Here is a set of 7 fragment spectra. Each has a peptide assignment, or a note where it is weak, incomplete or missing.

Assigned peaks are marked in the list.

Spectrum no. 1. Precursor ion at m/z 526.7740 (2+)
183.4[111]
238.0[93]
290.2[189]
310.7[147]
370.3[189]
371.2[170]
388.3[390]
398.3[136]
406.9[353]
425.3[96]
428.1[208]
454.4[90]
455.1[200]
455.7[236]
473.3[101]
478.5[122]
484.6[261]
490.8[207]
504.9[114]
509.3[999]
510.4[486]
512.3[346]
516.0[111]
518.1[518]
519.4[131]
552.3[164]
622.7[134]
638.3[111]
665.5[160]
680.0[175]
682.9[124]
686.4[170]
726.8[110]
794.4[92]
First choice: unidentified

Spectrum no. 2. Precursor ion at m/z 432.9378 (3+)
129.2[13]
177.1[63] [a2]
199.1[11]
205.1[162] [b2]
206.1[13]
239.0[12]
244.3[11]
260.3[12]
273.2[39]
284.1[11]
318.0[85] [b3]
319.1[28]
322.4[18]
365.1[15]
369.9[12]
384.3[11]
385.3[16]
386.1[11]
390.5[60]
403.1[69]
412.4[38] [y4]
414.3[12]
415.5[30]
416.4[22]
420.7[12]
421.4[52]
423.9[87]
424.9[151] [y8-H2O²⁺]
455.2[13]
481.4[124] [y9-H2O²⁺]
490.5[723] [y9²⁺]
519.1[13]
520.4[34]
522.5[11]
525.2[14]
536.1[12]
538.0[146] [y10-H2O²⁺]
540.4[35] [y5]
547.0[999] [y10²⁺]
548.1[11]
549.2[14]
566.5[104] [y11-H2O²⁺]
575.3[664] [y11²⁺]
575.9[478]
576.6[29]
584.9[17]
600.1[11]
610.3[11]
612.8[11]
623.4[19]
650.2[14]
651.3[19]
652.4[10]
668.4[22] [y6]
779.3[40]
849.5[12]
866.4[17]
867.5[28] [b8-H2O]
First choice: FGLLPTQKPAPK (98%)
Modifications: none
Bonds covered: 6 of 11

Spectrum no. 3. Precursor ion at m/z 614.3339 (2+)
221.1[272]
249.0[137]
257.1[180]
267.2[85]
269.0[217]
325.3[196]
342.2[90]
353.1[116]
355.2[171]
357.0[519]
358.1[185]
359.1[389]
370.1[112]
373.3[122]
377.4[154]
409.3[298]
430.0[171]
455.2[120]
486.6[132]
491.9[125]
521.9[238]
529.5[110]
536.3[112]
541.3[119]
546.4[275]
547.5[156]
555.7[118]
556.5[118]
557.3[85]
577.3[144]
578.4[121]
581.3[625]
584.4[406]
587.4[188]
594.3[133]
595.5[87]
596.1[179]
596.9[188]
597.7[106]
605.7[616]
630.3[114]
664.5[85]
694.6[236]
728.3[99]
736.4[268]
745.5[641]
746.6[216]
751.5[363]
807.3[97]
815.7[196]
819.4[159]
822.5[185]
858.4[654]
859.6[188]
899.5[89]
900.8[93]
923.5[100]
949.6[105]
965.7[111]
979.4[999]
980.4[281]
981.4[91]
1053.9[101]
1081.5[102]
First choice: unidentified

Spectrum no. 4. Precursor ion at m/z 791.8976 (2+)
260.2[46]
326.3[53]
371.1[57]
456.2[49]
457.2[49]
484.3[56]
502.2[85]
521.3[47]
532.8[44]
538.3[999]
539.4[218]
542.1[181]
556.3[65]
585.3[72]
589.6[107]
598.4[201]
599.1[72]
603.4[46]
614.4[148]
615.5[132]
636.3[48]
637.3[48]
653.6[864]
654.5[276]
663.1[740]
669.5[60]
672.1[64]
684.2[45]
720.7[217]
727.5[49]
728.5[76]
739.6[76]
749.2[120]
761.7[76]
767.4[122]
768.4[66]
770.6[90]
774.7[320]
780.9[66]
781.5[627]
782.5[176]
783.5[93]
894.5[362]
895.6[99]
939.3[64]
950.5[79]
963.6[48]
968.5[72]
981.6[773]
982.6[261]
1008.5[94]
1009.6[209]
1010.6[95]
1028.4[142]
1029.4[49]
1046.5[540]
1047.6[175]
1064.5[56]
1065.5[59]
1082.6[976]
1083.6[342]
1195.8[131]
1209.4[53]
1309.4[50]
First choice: no peptide assigned

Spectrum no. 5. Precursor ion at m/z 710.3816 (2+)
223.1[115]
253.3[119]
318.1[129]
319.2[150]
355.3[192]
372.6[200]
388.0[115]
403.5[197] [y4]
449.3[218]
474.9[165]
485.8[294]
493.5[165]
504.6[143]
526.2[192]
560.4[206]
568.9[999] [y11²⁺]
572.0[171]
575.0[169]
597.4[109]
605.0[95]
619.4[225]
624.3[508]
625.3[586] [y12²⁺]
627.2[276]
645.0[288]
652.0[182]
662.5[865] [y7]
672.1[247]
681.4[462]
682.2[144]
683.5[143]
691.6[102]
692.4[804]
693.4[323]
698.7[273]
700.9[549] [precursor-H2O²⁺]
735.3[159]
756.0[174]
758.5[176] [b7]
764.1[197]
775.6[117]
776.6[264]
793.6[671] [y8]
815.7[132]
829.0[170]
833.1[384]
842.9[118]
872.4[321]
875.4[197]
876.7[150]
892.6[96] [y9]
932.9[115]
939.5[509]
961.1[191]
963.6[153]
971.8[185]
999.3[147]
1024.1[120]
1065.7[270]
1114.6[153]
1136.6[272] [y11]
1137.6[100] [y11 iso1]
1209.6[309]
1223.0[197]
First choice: LGLPFVMGTTGGNR (98%)
Modifications: none
Bonds covered: 6 of 13
Protein match: Probable 4-hydroxy-tetrahydrodipicolinate reductase 1, chloroplastic (DAPB1, Q67W29)

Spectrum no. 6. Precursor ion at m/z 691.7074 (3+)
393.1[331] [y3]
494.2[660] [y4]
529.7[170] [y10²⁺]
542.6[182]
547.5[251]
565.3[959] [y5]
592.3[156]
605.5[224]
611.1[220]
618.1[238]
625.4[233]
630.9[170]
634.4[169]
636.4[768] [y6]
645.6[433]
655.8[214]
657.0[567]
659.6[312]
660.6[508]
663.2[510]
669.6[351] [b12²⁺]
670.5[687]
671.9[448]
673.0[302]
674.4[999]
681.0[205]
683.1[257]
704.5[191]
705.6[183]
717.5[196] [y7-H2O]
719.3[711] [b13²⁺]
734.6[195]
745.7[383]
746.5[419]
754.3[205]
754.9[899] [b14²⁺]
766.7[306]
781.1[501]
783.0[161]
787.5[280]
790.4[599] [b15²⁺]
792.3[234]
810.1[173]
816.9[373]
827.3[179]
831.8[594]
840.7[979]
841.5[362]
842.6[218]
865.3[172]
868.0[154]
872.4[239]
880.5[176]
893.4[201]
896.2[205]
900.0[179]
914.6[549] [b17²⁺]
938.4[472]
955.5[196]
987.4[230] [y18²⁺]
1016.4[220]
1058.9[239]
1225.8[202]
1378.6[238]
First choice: VHC[Carbamidomethyl]DATIAFPLLVAATFAR (50%); else VHC[Carbamidomethyl]DATIAFPLIVAATFAR (50%)
The I/L forms fit the peaks equally well.

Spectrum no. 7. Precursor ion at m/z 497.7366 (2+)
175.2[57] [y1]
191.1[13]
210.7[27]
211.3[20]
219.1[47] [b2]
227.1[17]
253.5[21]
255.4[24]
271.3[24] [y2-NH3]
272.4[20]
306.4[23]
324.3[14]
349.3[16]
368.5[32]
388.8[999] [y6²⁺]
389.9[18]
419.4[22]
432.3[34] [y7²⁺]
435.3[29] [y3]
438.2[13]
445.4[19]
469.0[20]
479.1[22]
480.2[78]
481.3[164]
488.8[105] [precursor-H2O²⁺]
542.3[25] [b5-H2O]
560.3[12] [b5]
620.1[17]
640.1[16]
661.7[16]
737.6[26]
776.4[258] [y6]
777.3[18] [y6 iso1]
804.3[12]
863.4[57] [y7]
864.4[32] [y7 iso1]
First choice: MSPEDFIR (85%); else something else (15%)
Modifications: none
Bonds covered: 4 of 7

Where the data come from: Sample species: Oryza sativa. Shotgun proteogenomics of undifferentiated cultured rice cells to build a proteome database that maps peptides to the rice genome and finds novel gene features. Tryptic digests were analysed unfractionated or after strong cation exchange or isoelectric focusing fractionation. Digestion protease: trypsin. MS instrument: LTQ Orbitrap. Fragment masses are of low resolution, good to about 0.5 m/z.